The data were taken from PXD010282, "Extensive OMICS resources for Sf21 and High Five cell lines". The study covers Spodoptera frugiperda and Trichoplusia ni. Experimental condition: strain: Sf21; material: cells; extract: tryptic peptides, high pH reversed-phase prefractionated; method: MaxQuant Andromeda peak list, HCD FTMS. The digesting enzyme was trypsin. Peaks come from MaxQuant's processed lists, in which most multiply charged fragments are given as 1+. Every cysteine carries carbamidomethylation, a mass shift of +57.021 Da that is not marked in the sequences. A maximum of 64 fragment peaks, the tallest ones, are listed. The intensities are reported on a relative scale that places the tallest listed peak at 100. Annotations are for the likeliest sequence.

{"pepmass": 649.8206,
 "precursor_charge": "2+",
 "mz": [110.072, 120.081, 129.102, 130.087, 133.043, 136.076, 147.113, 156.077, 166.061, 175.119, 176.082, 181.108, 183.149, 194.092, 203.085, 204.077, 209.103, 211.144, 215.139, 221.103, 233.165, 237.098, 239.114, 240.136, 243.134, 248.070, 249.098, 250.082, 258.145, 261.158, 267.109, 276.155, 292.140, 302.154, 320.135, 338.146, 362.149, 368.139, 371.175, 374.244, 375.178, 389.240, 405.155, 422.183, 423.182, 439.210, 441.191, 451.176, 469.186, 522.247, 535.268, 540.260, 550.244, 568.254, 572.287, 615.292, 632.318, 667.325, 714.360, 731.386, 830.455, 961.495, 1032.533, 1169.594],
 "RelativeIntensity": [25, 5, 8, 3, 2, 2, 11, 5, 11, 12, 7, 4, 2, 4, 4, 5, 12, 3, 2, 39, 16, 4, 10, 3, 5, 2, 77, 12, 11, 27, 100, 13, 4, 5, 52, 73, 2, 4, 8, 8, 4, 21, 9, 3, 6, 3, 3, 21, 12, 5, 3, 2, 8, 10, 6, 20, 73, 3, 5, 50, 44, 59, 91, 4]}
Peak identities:
110.07	imm. H
133.04	imm. C(cam)
175.12	y1
181.11	int(HA-CO)
183.15	int(PL-CO)
203.09	int(AM)
209.10	int(HA)
211.14	int(PL)
239.11	a2
248.07	int(CS)
249.10	b2-H2O
267.11	b2
302.15	int(AMV)
320.14	b3-H2O
338.15	b3
371.18	int(PLC)
405.16	y3-NH3
422.18	y3
439.21	int(HAMV)
441.19	a4
451.18	b4-H2O
469.19	b4
535.27	y4
540.26	a5
550.24	b5-H2O
568.25	b5
615.29	y5-NH3
632.32	y5
667.33	b6
714.36	y6-NH3
731.39	y6
830.46	y7
961.50	y8
1032.53	y9
1169.59	y10
Best candidate: EHAMVVPLCSR (99%)
Formula: C54H91N17O16S2 | Theoretical neutral mass: 1297.6271 Da | Matched intensity: 76% | Cleavages seen: 9 of 10 | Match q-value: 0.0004 | Order taken from the database: C9-S10